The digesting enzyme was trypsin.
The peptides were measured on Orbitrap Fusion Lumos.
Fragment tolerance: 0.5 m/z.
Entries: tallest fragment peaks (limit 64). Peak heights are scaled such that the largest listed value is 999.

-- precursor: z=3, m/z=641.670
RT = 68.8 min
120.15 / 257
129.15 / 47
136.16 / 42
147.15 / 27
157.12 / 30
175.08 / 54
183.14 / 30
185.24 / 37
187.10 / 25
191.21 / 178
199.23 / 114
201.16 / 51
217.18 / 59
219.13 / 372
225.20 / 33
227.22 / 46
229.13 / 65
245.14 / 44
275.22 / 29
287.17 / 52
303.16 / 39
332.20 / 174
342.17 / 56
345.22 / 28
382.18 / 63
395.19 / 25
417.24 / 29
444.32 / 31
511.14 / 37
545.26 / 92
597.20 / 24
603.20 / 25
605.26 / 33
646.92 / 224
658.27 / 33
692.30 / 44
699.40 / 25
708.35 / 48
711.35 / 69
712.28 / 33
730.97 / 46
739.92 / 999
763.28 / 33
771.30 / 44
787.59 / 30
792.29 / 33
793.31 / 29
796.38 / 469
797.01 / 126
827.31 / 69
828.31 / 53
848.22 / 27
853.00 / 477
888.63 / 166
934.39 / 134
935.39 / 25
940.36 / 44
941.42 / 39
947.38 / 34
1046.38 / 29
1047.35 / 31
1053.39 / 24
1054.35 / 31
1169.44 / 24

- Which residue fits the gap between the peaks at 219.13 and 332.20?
  Difference 113.07, in line with leucine or isoleucine (L/I) (residue mass 113.08).

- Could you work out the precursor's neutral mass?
  1921.988 Da. Working: subtract the proton mass 1.00728 from the m/z, then multiply by 3.

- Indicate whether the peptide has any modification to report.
  No, none to report.

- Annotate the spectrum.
  immonium F (120.15), immonium Y (136.16), y1-H2O (157.12), y1 (175.08), a2 (191.21), b2-H2O (201.16), b2 (219.13), b3 (332.20), y3 (345.22), a4 (417.24), y4 (444.32), y5 (545.26), y11++ (646.92), y6 (708.35), y12++ (711.35), y13++ (739.92), y14++ (796.38), y15++ (853.00), y16++ (888.63), y8 (934.39), y8 iso1 (935.39)

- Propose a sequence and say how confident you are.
  FALIGESRDPEYTVGLR
Estimated probability: 99%

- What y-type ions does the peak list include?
  y1, y3, y4, y5, y6, y8, y11, y12, y13, y14, y15 and y16.

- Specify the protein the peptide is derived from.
  Uncharacterized protein (SPN3US_0065, G5DEF8), residues 152 to 168.

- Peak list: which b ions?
  b2 and b3.

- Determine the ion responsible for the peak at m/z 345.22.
  m/z 345.22 corresponds to y3, i.e. the last 3 residues (GLR), charge 1+.